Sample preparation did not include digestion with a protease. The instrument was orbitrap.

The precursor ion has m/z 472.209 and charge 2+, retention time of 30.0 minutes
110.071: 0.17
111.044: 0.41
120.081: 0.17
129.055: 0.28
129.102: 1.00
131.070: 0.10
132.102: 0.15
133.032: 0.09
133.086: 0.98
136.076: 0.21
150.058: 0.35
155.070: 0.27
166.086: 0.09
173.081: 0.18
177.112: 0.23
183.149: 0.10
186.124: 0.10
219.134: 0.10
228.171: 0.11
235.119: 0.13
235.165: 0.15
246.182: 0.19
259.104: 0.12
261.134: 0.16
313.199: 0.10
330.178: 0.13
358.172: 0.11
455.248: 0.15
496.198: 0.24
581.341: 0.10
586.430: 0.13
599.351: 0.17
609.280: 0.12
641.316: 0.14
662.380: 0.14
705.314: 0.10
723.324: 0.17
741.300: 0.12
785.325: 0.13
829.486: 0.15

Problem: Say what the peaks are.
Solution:
150.058 y1
496.198 b5
723.324 b7
110.071 imm. H
235.119 b2
609.280 b6
705.314 b7-H2O

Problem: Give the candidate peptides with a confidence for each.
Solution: HPM(ox)GGLNAM
Posterior probability: 99%
Lower-ranked matches: none

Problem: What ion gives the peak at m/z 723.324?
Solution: The annotation at m/z 723.324 is b7, which stands for the first 7 residues (HPMGGLN), charge 1+.